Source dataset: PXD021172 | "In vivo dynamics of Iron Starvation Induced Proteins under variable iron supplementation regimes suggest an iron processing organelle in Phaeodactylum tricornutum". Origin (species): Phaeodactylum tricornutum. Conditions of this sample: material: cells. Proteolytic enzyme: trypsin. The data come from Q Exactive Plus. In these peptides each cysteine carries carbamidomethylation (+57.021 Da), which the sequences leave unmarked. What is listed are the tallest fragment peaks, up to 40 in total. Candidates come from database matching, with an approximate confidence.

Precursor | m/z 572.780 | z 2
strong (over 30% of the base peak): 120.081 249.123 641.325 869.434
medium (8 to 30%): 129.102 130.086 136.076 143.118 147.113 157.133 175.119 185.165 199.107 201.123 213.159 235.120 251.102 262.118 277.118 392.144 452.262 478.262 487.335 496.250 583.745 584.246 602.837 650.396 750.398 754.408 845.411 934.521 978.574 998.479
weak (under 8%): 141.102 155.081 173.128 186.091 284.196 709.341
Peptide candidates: {"DYTDFDKIK": "90%"}
PTMs: none
Formula: C52H77N11O18
Calculated monoisotopic mass: 1143.5448 Da
Bonds covered: 2 of 8
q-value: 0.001
Neutral mass: 1143.545 Da
Residues the ladder does not order: D1-D4, F5-I8
Fragment annotation: 120.08: immonium F; 129.10: y1-H2O+; 130.09: y1-NH3+; 136.08: immonium Y; 147.11: y1+; 251.10: a2+; 650.40: y5+